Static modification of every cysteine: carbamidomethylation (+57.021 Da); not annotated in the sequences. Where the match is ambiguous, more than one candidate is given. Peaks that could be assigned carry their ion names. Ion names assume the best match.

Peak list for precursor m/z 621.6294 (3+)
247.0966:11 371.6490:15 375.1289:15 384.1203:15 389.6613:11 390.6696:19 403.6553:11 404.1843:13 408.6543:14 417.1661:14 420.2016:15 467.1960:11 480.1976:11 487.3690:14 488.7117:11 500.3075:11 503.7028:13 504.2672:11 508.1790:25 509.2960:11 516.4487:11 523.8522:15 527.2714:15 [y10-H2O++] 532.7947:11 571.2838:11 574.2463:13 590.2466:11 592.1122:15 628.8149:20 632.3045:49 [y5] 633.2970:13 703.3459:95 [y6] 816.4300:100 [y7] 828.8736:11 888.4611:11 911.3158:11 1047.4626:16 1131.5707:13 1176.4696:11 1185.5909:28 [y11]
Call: AVCM(ox)LSNTT(-h2o)AIAEAWAR
Posterior probability: 20%
Could also be: AVCM(ox)LSNT(-h2o)TAIAEAWAR, 20%
Measured neutral mass: 1861.866 Da

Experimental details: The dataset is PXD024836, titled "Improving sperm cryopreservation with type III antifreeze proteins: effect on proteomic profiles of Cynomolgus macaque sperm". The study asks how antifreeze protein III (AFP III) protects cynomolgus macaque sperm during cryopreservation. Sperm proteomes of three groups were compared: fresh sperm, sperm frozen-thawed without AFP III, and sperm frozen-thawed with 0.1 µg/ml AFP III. Sample conditions: organism: Macaca fascicularis; material: sperm. Protease: trypsin. Tandem mass spectra were obtained on timsTOF Pro.